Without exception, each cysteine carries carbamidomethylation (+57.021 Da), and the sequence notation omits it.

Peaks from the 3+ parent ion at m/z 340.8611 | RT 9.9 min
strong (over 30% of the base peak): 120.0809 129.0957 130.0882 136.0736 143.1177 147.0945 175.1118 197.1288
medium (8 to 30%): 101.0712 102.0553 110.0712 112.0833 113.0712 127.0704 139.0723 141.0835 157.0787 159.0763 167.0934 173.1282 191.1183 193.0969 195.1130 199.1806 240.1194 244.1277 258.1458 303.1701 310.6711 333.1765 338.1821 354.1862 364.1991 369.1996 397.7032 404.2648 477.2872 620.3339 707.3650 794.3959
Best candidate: LLSSSETKR
Probability: 99%
Also possible: -
Modified residues: none; Elemental formula: C42H77N13O16; Calculated mass: 1019.5611 Da; Error: +0.3 ppm; Explained intensity: 17%; Bonds covered: 4 of 8; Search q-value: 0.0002; Source protein: Metastasis-associated protein MTA1 (MTA1, Q13330); Position in protein: 671-679; Organism: Homo sapiens; Observed mass: 1019.561 Da; Order not shown by the fragments: S5-E6, T7-R9
Ion assignments: 102.0553 -> imm. E, 199.1806 -> a2, 258.1458 -> y4-18^2+, 310.6711 -> y5^2+, 354.1862 -> y6^2+, 397.7032 -> y7^2+, 404.2648 -> y3, 620.3339 -> y5, 707.3650 -> y6, 794.3959 -> y7

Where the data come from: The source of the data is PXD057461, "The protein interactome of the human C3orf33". The sample material stems from Homo sapiens. RIPA/IP buffer lysis, anti-Flag M2 magnetic bead pull-down, 3xFlag peptide elution, reduction, alkylation, trypsin digestion, C18 desalting; LC-MS/MS on Q Exactive. Recorded for this sample: strain: U2OS; material: cells; genotype: stable expression of 3xFlag-tagged C3orf33; treatment: anti-Flag affinity purification; medium: DMEM high glucose with 10% FBS; extract: anti-Flag bead eluate (3xFlag peptide competition). Proteins were subjected to digestion with trypsin. Note that the instrument was Q Exactive.